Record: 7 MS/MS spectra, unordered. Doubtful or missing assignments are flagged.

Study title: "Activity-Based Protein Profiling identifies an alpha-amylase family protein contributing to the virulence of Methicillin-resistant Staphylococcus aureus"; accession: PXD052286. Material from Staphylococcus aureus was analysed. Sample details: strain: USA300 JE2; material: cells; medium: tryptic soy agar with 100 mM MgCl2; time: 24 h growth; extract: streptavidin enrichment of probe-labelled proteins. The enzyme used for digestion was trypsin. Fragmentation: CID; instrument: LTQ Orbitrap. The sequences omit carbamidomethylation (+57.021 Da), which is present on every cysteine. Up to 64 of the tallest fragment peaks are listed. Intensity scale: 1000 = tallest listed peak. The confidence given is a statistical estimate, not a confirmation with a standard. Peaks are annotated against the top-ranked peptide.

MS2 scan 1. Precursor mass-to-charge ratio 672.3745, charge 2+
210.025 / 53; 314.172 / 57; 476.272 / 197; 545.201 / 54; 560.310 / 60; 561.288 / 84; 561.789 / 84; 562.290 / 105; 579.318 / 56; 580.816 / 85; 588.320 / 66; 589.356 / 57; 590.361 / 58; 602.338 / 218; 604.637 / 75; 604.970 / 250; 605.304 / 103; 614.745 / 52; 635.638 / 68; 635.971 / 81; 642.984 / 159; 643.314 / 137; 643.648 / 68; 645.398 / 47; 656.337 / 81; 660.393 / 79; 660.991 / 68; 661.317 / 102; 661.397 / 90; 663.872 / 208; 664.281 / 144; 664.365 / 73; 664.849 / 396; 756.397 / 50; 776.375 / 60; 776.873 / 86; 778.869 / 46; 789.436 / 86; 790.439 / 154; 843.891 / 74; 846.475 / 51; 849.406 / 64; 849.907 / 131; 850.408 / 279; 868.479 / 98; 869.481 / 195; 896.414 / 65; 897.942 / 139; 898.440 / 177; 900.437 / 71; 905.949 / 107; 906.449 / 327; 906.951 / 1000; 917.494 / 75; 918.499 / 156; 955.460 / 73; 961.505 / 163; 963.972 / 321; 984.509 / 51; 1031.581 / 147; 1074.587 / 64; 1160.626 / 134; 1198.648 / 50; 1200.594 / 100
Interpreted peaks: y4 (476.272), y5 (589.356), y6 (660.393), y7 (789.436), y8 (917.494), b3 (314.172), b8 (868.479)
Sequence: ALELQEAIDTLK
Match confidence: very likely, 90%
Modifications: none
Explained intensity: 8%
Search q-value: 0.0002
Cleavage: one end was not made by the enzyme
Order taken from the database: A1-E3, D9-K12

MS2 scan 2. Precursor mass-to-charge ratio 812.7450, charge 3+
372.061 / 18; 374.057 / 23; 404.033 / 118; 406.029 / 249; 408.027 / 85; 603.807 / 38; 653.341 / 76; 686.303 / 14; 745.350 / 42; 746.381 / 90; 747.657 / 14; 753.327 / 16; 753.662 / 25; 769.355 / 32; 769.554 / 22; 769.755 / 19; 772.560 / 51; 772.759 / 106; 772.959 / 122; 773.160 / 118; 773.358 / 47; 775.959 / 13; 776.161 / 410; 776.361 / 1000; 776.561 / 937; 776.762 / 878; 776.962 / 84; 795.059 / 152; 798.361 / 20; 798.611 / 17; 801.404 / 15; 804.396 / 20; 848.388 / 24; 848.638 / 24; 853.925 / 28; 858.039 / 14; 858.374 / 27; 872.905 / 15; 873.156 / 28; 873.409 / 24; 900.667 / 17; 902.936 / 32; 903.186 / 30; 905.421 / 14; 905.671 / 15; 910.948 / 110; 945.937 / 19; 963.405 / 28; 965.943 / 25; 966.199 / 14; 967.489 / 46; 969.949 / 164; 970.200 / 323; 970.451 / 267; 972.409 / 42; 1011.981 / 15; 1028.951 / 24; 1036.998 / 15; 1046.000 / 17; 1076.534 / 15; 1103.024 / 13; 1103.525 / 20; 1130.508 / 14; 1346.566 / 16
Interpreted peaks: -
Sequence: EMRGSNGSKPQHVLTPEESKKP
Match confidence: long shot, 25%
Competing matches: HYLYDQYDQQVGANTIIKPGL (long shot, 20%)

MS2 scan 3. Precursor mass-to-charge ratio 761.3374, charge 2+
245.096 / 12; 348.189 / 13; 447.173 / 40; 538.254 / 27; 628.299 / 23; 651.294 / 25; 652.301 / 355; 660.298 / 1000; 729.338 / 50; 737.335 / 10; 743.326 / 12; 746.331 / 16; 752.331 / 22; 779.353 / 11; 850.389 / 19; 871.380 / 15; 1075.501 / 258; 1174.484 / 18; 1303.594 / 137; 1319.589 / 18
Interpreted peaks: y3 (348.189), y6 (651.294), y7 (779.353), y8 (850.389), y10 (1075.501), y10++ (538.254), y12 (1303.594), y12++ (652.301), b4 (447.173), b7 (743.326), b8 (871.380), b11 (1174.484), precursor-CH4SO++ (729.338), precursor-H2O++ (752.331), internal-M(ox)P (245.096)
Sequence: AM(ox)PMPQAQSTDSNK
Match confidence: toss-up, 50%
Competing matches: AMPM(ox)PQAQSTDSNK (long shot, 35%)

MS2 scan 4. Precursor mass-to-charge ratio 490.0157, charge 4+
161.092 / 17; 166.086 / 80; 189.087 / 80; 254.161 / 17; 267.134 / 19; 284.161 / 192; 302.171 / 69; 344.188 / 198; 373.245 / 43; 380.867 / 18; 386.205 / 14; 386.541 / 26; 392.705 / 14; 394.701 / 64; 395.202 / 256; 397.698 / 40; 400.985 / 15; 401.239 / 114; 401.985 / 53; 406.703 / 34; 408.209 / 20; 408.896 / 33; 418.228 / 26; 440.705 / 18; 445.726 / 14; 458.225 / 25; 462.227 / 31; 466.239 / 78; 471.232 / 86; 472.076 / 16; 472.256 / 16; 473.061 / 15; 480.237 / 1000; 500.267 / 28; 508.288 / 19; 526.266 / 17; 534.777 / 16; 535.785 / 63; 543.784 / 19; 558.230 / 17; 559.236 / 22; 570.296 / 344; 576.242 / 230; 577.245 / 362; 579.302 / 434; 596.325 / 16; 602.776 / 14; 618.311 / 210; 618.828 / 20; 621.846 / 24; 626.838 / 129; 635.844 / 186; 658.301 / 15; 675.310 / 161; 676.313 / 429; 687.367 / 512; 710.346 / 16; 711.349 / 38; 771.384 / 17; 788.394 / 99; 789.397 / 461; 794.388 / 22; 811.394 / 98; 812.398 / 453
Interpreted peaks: -
Sequence: unassigned

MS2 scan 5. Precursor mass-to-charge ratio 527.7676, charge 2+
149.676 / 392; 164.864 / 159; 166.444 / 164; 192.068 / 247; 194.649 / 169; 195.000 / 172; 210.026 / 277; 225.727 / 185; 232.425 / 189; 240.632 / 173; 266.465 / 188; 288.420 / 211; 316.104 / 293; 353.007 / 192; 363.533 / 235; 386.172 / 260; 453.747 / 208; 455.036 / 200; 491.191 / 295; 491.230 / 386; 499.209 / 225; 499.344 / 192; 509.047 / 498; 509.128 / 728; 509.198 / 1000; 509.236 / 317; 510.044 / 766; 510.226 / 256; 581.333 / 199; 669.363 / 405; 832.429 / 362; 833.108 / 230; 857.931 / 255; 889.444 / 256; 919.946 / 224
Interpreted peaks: y3 (386.172), b6 (669.363), b7 (832.429), b8 (889.444)
Sequence: MPIEVVYGF
Match confidence: toss-up, 50%

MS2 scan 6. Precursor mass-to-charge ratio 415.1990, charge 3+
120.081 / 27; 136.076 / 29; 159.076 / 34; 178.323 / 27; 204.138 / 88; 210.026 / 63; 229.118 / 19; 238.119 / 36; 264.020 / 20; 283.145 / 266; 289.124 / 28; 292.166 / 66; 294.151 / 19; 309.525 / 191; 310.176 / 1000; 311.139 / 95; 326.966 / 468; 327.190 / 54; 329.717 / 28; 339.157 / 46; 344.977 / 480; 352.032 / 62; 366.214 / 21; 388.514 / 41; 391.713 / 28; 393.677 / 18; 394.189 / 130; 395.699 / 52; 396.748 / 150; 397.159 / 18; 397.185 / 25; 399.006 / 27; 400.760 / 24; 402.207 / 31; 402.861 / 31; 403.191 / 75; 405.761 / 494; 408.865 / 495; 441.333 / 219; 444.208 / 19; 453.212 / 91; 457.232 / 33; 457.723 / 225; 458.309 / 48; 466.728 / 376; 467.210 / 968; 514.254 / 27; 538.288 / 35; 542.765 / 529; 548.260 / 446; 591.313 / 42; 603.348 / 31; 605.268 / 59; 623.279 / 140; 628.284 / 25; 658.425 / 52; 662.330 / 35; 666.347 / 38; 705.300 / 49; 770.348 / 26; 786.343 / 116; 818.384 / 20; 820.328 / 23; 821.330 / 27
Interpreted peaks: y2 (310.176), y4 (538.288), y6 (666.347), y7++ (402.207), y8++ (466.728), y9++ (548.260), b2 (311.139), b4++ (289.124), b6 (705.300), b7 (818.384), b8++ (467.210), y2-H2O (292.166), y5-H2O (591.313), y8-H2O++ (457.723), a2 (283.145), precursor-H2O+++ (408.865), internal-LD (229.118), Imm-F (120.081), Imm-Y (136.076)
Sequence: FYEHGALDYK as its M+1 isotope
Match confidence: near certain, 99%
Modifications: none
Explained intensity: 50%
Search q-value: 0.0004
Order taken from the database: G5-A6, Y9-K10

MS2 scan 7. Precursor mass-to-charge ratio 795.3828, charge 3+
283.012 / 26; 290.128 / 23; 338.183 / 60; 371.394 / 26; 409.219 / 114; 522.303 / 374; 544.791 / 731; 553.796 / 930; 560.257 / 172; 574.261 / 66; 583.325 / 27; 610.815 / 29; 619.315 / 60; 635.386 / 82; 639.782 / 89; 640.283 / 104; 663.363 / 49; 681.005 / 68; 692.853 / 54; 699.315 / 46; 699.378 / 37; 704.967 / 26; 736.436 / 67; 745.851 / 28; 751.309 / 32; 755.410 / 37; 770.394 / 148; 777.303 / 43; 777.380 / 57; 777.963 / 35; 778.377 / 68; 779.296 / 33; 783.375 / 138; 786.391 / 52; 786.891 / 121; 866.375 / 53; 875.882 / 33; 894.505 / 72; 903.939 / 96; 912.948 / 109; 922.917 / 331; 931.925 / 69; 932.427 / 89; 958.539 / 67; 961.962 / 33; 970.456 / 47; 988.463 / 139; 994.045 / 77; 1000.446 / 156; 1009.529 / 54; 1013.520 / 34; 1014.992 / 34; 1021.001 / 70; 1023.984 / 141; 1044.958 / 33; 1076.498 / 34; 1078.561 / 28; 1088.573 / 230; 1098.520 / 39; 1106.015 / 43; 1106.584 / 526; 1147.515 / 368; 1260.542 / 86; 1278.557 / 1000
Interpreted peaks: y2 (338.183), y3 (409.219), y4 (522.303), y5 (635.386), y6 (736.436), y8 (894.505), y9 (1009.529), y10 (1106.584), y10++ (553.796), y11++ (619.315), y12++ (692.853), y16++ (912.948), y17++ (970.456), b5 (560.257), b7 (770.394), b9 (1000.446), b10 (1147.515), b11 (1278.557), y10-H2O (1088.573), y10-H2O++ (544.791), y16-H2O++ (903.939), y19-H2O++ (1076.498), b11-H2O (1260.542)
Sequence: ITTEDPLN(deam)DFMPDTGTIIAYR
Match confidence: very likely, 95%
Modifications: deamidation on N8
Explained intensity: 68%
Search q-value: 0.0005
Order taken from the database: I1-E4, P6-L7, N8-D9, T14-G15, Y20-R21